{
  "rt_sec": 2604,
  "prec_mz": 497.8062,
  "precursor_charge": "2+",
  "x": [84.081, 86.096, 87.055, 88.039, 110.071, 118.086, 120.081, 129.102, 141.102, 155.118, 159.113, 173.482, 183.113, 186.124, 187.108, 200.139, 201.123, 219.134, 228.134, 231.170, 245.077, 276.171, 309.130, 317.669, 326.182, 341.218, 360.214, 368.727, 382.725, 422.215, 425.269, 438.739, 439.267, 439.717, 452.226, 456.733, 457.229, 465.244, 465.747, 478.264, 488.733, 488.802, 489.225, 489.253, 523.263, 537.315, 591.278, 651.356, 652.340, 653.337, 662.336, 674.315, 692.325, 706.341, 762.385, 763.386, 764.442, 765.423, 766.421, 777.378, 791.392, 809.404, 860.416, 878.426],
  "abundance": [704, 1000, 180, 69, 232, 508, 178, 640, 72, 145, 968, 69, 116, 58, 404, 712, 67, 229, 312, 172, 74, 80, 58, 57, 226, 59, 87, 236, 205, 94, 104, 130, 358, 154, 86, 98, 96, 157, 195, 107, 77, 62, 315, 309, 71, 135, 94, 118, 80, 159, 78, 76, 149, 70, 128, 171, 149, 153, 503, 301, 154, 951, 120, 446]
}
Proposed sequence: KTLGHNLLV
P(correct): 0.95
Modified residues: none; Error: +0.7 ppm; Intensity explained: 30%; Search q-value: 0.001; Source protein: Cullin-4A (CUL4A, Q13619); Protein's organism: Homo sapiens; Observed mass: 993.598 Da; Stretches of unproven order: K1-H5
Peak labels:
mz,ion
118.086,y1
231.170,y2
537.315,b5
651.356,b6
326.182,b6^2
764.442,b7
382.725,b7^2
439.267,b8^2
317.669,b6-NH3^2
488.802,precursor-H2O^2
309.130,GHN internal
341.218,NLL internal
422.215,LGHN internal
84.081,immonium K-NH3
86.096,immonium L/I
87.055,immonium N
110.071,immonium H
Probably co-isolated: SVFKDEATV (2+, m/z 498.26): b2 187.108, y2 219.134, y6 662.336, b6 706.341, b7 777.378, y7 809.404, b8 878.426

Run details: The sample was prepared from Homo sapiens. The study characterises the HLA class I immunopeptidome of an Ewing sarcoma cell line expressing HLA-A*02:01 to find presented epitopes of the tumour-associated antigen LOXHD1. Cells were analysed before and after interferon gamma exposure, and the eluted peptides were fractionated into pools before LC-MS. Recorded for this sample: run type: fraction series; strain: SK-N-MC expressing HLA-A*02:01; material: cells; health: Ewing sarcoma; treatment: interferon gamma; dose: 100 IU/mL; time: 24 h; extract: HLA class I peptides (bb7.2 immunoprecipitation); fraction: 9. A protease was not used on the sample before the peptides were measured. Tandem mass spectra were obtained on Orbitrap Fusion by means of HCD fragmentation.